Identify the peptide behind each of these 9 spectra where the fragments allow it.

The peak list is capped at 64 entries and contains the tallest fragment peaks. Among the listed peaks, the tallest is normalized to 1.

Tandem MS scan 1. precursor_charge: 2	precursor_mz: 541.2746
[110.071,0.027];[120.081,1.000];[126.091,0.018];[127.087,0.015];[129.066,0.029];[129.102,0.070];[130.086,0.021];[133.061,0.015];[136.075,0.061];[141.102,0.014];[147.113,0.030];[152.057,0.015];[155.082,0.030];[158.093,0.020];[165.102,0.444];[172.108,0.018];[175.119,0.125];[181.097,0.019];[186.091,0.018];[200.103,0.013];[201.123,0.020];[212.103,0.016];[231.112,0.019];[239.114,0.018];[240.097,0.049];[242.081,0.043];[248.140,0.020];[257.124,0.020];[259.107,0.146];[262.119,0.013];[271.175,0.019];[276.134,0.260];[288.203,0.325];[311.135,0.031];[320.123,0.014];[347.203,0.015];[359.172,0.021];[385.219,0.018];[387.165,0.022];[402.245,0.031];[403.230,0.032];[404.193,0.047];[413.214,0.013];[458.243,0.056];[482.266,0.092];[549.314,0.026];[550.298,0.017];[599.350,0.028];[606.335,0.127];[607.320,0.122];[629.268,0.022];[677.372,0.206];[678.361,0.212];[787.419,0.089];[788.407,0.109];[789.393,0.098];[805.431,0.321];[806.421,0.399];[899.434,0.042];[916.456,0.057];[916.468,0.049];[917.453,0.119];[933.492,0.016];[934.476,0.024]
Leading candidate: FQQAGFN(+0.98)LR
Assignment confidence: 90%
Molecular formula: C49H72N14O14; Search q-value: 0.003; Protein: Ubiquitin carboxyl-terminal hydrolase 16 (USP16, Q9Y5T5)
Assignments: y1 (175.12) | y2 (288.20) | y3 (403.23) | y4 (550.30) | y5 (607.32) | y6 (678.36) | y7 (806.42) | y8 (934.48) | b2 (276.13) | b3 (404.19) | y1-NH3 (158.09) | y2-NH3 (271.18) | y3-H2O (385.22) | y7-NH3 (789.39) | y8-NH3 (917.45) | b2-NH3 (259.11) | b3-NH3 (387.17) | a2 (248.14) | int. AG (129.07) | int. QA-CO (172.11) | int. QA (200.10) | int. QQ (257.12) | int. GFN(+0.98) (320.12) | immonium F (120.08)

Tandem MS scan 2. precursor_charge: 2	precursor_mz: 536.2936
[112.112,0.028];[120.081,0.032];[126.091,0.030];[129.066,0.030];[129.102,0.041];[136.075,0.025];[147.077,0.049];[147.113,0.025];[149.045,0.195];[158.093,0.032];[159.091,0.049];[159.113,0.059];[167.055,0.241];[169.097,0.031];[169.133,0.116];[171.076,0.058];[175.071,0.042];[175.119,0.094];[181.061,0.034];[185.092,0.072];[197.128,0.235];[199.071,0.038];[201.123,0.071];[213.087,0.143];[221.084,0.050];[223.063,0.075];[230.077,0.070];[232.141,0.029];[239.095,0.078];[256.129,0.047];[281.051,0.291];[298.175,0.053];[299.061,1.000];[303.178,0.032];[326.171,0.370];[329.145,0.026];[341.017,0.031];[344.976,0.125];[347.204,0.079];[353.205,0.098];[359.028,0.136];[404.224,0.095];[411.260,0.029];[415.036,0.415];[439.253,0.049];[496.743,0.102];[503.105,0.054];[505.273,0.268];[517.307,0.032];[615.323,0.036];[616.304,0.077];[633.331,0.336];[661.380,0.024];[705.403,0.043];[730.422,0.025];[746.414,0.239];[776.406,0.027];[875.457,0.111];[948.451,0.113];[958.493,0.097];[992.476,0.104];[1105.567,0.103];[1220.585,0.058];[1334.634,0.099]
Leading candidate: (+26.02)-LGELQTTAGR
Assignment confidence: 75%
Assignments: y1 (175.12) | y2 (232.14) | y3 (303.18) | y4 (404.22) | y5 (505.27) | y6 (633.33) | y7 (746.41) | y8 (875.46) | b2 (197.13) | b3 (326.17) | b4 (439.25) | y1-NH3 (158.09) | y6-H2O (615.32) | y6-NH3 (616.30) | a1 (112.11) | a2 (169.13) | a3 (298.18) | a4 (411.26)

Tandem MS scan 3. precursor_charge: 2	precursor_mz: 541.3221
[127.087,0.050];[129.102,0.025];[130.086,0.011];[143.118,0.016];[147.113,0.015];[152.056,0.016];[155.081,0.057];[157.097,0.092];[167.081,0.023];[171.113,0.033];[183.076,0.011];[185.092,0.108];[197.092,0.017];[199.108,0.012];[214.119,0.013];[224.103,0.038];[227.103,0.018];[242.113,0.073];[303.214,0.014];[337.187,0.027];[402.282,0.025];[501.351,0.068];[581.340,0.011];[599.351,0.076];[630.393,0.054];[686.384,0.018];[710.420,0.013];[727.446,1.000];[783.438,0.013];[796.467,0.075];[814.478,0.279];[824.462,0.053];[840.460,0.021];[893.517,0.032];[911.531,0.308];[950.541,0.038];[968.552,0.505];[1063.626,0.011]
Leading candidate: IGPSPEVVRK
Assignment confidence: 99%
Molecular formula: C48H84N14O14; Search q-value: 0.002; Protein: Pyruvate carboxylase, mitochondrial (PC, P11498)
Assignments: y1 (147.11) | y2 (303.21) | y3 (402.28) | y4 (501.35) | y5 (630.39) | y6 (727.45) | y7 (814.48) | y8 (911.53) | y9 (968.55) | b2 (171.11) | y1-H2O (129.10) | y1-NH3 (130.09) | y6-NH3 (710.42) | y7-H2O (796.47) | y8-H2O (893.52) | y9-H2O (950.54) | b4-H2O (337.19) | a2 (143.12) | int. GP-CO (127.09) | int. GP (155.08) | int. PS-CO (157.10) | int. PS-H2O (167.08) | int. PS (185.09) | int. PE-CO (199.11) | int. GPS-H2O (224.10) | int. PE (227.10) | int. GPS (242.11) | int. PEVVR (581.34)

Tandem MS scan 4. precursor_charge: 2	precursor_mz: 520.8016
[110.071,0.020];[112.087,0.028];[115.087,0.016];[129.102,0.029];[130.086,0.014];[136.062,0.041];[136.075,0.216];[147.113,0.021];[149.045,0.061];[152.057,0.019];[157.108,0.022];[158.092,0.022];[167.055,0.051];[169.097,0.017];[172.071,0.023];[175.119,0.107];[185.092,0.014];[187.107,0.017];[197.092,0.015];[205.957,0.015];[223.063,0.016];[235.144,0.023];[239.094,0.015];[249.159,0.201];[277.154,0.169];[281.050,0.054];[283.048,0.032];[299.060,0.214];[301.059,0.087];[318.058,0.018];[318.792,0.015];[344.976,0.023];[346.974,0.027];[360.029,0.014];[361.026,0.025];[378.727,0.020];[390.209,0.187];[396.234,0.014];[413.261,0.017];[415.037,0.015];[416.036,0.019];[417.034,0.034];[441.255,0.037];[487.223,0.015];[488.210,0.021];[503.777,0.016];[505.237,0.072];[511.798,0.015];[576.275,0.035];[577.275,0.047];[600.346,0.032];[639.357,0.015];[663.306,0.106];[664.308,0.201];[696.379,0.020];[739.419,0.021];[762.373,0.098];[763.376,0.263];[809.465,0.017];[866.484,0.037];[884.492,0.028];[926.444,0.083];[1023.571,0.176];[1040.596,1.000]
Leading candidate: RGNIPTLNR
Assignment confidence: 50%
Assignments: y1 (175.12) | y5 (600.35) | y8 (884.49) | b4 (441.26) | b6 (639.36) | b8 (866.48) | y1-H2O (157.11) | y1-NH3 (158.09) | y7-H2O (809.47) | a4 (413.26) | precursor-H2O^2 (511.80) | precursor (1040.60) | immonium R-NH3 (112.09)

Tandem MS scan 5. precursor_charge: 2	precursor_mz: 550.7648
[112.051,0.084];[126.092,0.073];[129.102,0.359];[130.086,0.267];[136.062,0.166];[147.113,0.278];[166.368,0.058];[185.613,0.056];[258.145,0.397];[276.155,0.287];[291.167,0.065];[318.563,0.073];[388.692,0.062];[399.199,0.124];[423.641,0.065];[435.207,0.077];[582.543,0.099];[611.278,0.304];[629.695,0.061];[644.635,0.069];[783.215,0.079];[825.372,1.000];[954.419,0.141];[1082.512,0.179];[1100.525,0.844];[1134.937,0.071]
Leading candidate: (+42.01)-AERPDVDEK
Assignment confidence: 80%
Assignments: y1 (147.11) | y2 (276.16) | b3 (399.20) | b5 (611.28) | b7 (825.37) | b8 (954.42) | y1-H2O (129.10) | y1-NH3 (130.09) | y2-H2O (258.15) | precursor (1100.53)

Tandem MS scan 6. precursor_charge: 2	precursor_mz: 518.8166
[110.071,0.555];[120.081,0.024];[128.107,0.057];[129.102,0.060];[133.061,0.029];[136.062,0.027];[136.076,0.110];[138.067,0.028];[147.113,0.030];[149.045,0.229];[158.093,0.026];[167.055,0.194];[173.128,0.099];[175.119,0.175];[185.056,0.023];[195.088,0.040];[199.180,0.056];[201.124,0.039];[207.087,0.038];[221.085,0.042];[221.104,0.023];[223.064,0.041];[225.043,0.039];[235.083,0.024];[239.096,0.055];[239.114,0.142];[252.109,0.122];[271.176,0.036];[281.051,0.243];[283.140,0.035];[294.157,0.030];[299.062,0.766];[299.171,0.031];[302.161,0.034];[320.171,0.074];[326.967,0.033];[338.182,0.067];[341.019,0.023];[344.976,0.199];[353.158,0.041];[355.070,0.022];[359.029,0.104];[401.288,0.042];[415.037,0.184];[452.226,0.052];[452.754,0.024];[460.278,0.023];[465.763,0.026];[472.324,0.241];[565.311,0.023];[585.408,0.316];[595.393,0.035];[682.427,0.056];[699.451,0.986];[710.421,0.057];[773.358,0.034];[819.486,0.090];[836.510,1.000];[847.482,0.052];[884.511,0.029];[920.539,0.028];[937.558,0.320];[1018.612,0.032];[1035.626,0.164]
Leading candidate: VTHNIALLR
Assignment confidence: 99%
Molecular formula: C46H81N15O12; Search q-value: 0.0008; Protein: Propionyl-CoA carboxylase alpha chain, mitochondrial (PCCA, P05165)
Assignments: y1 (175.12) | y3 (401.29) | y4 (472.32) | y5 (585.41) | y6 (699.45) | y7 (836.51) | y8 (937.56) | b2 (201.12) | b3 (338.18) | b4 (452.23) | b5 (565.31) | y1-NH3 (158.09) | y2-NH3 (271.18) | y6-NH3 (682.43) | y7-NH3 (819.49) | y8-NH3 (920.54) | y8-H2O^2 (460.28) | b3-H2O (320.17) | a2 (173.13) | int. TH-H2O (221.10) | int. TH (239.11) | int. HN (252.11) | int. NIA (299.17) | int. THN (353.16) | immonium H (110.07)

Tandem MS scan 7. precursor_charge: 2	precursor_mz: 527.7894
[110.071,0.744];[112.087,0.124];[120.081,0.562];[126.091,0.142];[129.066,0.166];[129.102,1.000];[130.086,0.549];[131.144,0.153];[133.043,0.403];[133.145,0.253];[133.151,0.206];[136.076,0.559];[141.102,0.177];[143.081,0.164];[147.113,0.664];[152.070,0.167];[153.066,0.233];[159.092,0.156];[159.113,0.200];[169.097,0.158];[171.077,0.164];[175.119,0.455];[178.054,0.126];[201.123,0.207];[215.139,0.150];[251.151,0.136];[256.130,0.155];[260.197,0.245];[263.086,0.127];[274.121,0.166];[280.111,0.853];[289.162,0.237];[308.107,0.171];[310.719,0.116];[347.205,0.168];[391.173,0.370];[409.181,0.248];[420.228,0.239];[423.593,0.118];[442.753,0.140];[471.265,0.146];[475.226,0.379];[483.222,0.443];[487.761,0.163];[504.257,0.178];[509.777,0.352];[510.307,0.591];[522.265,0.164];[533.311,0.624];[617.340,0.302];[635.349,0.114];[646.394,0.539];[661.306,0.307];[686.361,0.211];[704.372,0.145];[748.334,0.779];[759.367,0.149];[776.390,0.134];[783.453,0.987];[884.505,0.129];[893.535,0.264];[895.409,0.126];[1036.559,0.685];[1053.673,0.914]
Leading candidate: (+42.01)-AGTHILC(+57.02)IK
Assignment confidence: 90%
Molecular formula: C46H79N13O13S; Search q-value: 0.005; Protein: Pyruvate carboxylase, mitochondrial (PC, P11498)
Assignments: y1 (147.11) | y2 (260.20) | y3 (420.23) | y4 (533.31) | y5 (646.39) | y6 (783.45) | y7 (884.51) | y7^2 (442.75) | y8^2 (471.27) | b2 (171.08) | b4 (409.18) | b5 (522.27) | b6 (635.35) | y1-H2O (129.10) | y1-NH3 (130.09) | b2-H2O (153.07) | b4-H2O (391.17) | b5-H2O (504.26) | b6-H2O (617.34) | a2 (143.08) | immonium H (110.07) | immonium C(cam) (133.04)

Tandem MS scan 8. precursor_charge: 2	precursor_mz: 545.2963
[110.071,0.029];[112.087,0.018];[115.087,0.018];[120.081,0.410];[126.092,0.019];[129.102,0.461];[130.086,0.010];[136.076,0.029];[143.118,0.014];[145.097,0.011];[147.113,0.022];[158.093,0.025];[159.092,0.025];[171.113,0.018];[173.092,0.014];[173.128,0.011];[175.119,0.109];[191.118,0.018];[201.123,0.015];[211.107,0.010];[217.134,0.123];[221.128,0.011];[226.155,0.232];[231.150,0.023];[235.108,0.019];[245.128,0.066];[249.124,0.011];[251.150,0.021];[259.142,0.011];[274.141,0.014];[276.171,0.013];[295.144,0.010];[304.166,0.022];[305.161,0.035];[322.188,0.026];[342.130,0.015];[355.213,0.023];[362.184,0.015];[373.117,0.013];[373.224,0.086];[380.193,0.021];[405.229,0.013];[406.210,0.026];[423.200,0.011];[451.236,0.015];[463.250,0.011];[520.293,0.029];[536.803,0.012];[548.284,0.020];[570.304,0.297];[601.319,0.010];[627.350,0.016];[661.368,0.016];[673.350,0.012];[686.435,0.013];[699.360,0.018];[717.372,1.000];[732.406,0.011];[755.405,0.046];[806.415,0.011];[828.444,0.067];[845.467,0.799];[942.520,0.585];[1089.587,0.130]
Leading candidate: FPKFFTFR
Assignment confidence: 99%
Molecular formula: C57H76N12O10; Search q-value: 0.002
Assignments: y1 (175.12) | y2 (322.19) | y4 (570.30) | y5 (717.37) | y6 (845.47) | y7 (942.52) | b2 (245.13) | b3 (373.22) | b4 (520.29) | y1-NH3 (158.09) | y2-NH3 (305.16) | y3-H2O (405.23) | y3-NH3 (406.21) | y5-H2O (699.36) | y6-NH3 (828.44) | y7-NH3^2 (463.25) | b3-H2O (355.21) | a2 (217.13) | precursor (1089.59) | int. FT-CO (221.13) | int. PK (226.16) | int. FT (249.12) | int. KF (276.17) | int. FF (295.14) | immonium R-NH3 (112.09) | immonium F (120.08)

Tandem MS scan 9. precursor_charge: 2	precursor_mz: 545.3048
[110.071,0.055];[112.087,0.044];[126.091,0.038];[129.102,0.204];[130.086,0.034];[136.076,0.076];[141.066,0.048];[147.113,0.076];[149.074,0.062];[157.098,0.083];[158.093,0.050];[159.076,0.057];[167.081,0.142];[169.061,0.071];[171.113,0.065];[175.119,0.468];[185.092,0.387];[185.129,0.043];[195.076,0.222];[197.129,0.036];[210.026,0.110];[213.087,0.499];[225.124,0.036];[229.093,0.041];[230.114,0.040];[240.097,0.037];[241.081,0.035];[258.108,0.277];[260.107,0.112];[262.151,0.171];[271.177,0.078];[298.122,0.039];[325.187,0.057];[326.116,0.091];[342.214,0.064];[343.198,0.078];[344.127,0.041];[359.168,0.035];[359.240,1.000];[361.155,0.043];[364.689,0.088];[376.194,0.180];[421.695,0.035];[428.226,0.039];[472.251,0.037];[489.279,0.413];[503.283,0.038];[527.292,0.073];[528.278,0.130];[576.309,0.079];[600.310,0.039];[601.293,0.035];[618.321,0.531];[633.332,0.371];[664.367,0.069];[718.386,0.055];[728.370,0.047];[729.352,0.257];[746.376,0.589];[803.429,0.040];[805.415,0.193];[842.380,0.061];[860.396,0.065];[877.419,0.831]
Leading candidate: (+42.01)-LKSAASLNSR selected as M+1
Assignment confidence: 85%
Next best: LK(+42.01)SAASLNSR selected as M+1, 5%
Molecular formula: C45H81N15O16; Protein: Serine protease 1 (PRSS1, P00760)
Assignments, assuming the first: y1 (175.12) | y2 (262.15) | y3 (376.19) | y4 (489.28) | y5 (576.31) | y7 (718.39) | y8 (805.42) | y1-NH3 (158.09) | y3-NH3 (359.17) | y4-NH3 (472.25) | immonium R-NH3 (112.09)

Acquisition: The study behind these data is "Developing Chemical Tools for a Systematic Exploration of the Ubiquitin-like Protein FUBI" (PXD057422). The sample comes from Homo sapiens. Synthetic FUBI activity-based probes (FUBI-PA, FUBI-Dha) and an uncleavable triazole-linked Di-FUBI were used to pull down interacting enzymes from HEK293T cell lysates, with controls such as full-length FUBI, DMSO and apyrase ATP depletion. Proteins were cut into peptides with trypsin. Instrument for these spectra: Orbitrap Exploris 480. Where isotope peaks gave a fragment's charge, it was converted to its singly charged m/z.